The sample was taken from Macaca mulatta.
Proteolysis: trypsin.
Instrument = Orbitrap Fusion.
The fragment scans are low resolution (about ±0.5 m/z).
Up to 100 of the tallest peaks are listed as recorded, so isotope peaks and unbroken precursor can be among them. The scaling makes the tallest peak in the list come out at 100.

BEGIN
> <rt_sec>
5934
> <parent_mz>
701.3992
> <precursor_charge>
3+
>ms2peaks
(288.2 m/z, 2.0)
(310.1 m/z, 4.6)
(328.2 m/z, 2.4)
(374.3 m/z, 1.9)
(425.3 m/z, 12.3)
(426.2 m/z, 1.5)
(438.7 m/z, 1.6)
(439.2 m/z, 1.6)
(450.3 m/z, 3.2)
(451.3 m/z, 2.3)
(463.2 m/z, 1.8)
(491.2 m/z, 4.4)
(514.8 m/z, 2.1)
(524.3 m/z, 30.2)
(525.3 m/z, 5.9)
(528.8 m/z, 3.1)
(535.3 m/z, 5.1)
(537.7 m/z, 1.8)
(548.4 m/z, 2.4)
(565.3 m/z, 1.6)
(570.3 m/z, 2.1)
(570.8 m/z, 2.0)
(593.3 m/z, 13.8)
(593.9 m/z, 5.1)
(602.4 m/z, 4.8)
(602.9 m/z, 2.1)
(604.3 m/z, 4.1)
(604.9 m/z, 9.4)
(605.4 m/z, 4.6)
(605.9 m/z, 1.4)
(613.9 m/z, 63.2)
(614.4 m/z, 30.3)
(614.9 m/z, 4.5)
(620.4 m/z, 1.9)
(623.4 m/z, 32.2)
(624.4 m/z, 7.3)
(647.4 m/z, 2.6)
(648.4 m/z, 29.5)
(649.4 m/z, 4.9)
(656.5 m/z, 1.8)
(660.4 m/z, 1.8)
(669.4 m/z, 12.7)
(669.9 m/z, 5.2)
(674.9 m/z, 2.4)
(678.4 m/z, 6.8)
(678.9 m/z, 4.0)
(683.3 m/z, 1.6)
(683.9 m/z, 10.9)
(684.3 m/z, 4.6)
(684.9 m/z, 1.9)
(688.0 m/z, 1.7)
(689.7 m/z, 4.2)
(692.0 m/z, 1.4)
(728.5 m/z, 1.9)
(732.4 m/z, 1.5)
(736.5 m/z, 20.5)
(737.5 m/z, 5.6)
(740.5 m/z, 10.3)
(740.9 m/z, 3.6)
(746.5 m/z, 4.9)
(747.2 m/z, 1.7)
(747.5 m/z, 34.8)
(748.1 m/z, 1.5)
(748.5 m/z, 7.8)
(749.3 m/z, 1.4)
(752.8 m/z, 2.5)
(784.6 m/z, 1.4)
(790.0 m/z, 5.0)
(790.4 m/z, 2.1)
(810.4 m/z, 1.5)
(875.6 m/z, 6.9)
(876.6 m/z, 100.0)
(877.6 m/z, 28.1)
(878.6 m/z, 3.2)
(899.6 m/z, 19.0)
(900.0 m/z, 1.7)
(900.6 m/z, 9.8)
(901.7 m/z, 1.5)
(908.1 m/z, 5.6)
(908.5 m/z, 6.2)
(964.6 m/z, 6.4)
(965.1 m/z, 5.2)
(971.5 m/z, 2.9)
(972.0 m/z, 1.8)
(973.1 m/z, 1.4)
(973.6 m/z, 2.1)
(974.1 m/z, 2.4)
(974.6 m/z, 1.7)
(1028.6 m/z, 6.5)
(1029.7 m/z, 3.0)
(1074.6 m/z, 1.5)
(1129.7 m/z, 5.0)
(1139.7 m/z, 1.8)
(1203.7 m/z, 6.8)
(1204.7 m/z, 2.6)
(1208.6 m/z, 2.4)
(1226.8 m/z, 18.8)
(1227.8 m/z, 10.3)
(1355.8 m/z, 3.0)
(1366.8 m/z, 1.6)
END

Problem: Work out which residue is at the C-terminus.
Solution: Arginine, R.

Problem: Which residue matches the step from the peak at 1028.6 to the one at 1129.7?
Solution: The residue mass of threonine (T) is 101.0, which matches the gap of 101.1.

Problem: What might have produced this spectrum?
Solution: {"(tmtpro)-TELVEPTEYLVVHLR": "99%"}

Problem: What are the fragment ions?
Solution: {"425.3": "y3", "524.3": "y4", "623.4": "y5", "736.5": "y6", "899.6": "y7", "450.3": "y7²⁺", "1028.6": "y8", "514.8": "y8²⁺", "1129.7": "y9", "1226.8": "y10", "613.9": "y10²⁺", "1355.8": "y11", "678.4": "y11²⁺", "535.3": "b2", "648.4": "b3", "747.5": "b4", "876.6": "b5", "973.6": "b6", "1074.6": "b7", "1203.7": "b8", "602.4": "b8²⁺", "683.9": "b9²⁺", "740.5": "b10²⁺", "790.0": "b11²⁺", "908.1": "b13²⁺", "964.6": "b14²⁺", "604.9": "y10-H2O²⁺", "669.4": "y11-H2O²⁺", "528.8": "b7-H2O²⁺", "593.3": "b8-H2O²⁺", "674.9": "b9-H2O²⁺", "426.2": "y3 iso1", "525.3": "y4 iso1", "624.4": "y5 iso1", "649.4": "b3 iso1", "737.5": "y6 iso1", "877.6": "b5 iso1", "1029.7": "y8 iso1", "1204.7": "b8 iso1", "1227.8": "y10 iso1"}

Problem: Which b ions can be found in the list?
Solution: b2, b3, b4, b5, b6, b7, b8, b9, b10, b11, b13 and b14.

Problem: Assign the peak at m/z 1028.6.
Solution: The identity of the m/z 1028.6 peak is y8: the last 8 residues (EYLVVHLR), charge 1+.

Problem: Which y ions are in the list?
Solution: y3, y4, y5, y6, y7, y8, y9, y10 and y11.

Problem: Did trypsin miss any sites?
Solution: Count: 0.